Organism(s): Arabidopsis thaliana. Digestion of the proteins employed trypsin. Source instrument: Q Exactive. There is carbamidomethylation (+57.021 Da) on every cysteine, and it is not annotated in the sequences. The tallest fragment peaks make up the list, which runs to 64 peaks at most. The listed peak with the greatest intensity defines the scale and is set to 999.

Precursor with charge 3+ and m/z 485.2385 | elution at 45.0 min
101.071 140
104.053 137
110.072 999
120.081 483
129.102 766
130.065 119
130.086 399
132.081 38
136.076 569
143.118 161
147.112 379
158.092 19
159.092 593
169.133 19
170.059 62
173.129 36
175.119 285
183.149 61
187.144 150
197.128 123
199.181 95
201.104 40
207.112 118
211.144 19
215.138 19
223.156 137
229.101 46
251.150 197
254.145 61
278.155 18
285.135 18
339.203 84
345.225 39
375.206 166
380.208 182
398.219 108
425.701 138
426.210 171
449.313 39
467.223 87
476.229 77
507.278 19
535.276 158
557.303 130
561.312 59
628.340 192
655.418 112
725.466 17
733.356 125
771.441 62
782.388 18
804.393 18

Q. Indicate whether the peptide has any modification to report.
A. No reportable modification.

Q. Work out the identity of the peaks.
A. {"Imm-H": 110.072, "y1-H2O": 129.102, "Imm-W": 159.092, "Imm-F": 120.081, "y1-NH3": 130.086, "y1": 147.112, "b2": 251.150, "b3-H2O": 380.208, "y3": 375.206, "b4": 535.276, "Imm-Q": 101.071, "b6++": 425.701, "Imm-M": 104.053, "a2": 223.156, "y6": 733.356, "b3": 398.219, "b7-H2O++": 467.223, "b7++": 476.229, "internal PM": 229.101, "internal PM-CO": 201.104, "internal FH": 285.135, "y2": 278.155}

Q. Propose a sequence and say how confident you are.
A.
1) HLFHWETQPMK (prob. 99%)